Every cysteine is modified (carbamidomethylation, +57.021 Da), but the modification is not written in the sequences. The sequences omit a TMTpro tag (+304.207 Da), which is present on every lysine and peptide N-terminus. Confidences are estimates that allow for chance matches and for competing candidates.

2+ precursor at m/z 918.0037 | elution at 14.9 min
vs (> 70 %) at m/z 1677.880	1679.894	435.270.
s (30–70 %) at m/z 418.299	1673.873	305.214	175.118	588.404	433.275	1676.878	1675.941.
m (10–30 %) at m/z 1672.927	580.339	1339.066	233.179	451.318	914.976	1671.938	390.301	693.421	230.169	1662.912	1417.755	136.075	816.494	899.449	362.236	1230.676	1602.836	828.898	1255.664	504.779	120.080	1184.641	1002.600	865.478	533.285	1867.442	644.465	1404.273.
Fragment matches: 175.118: y1+ +R, 435.270: y3+ +FI, 865.478: y7+, 1255.664: y10+ +IYN, 362.236: b1+ +G, 433.275: b2+ +A, 580.339: b3+ +F, 693.421: b4+ +I, 120.080: F immonium, 136.075: Y immonium, 305.214: intact tag
Candidate: GAFIYNTLTDFIR, probability 0.99
Modified residues: only the fixed ones
Formula: C80[13C]7H132N18[15N]2O23
Precursor mass error: -1.2 ppm
Share of listed intensity explained: 30%
Cleavages seen: 7 of 12
Neutral mass: 1833.993 Da
Order taken from the database: Y5-N6, T7-D10, F11-I12

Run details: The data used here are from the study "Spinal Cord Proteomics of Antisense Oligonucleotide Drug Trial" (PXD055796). Material from Homo sapiens was analysed. Conditions of this sample: run type: fraction series; material: spinal cord tissue; extract: high-pH reversed-phase peptide fraction; fraction: 24. The protein sample was treated with trypsin for digestion. These are HCD spectra acquired on Orbitrap Astral.